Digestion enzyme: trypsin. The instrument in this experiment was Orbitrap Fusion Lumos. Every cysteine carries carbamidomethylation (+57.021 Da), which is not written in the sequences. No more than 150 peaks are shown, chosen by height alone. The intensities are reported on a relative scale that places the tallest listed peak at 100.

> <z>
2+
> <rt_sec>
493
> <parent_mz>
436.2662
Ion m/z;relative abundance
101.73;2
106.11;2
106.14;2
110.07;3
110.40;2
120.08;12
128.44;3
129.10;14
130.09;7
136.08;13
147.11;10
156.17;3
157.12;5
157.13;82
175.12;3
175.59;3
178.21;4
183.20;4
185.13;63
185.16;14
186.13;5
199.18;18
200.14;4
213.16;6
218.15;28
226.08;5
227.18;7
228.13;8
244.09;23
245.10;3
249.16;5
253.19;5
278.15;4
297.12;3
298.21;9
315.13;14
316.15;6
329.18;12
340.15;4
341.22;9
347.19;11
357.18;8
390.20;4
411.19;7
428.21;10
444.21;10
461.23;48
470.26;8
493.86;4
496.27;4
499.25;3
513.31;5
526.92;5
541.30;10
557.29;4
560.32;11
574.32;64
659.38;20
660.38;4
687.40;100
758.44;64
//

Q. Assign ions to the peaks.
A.
129.10 → y1-H2O+
130.09 → y1-NH3+
147.11 → y1+
157.13 → a2+
185.13 → b2+
186.13 → b2+ M+1
199.18 → int(LL-CO)
200.14 → y2-H2O+
218.15 → y2+
226.08 → int(NE-H2O)
227.18 → int(LL)
228.13 → int(LN)
244.09 → int(NE)
245.10 → int(NE) M+1
297.12 → int(NEA-H2O)
298.21 → b3+
315.13 → int(NEA)
329.18 → y3-H2O+
341.22 → int(LLN)
347.19 → y3+
357.18 → int(LNE)
428.21 → int(LNEA)
444.21 → y4-NH3+
461.23 → y4+
470.26 → int(LLNE)
557.29 → y5-NH3+
574.32 → y5+
687.40 → y6+
758.44 → y7+

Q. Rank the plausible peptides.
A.
  LALLNEAK, confident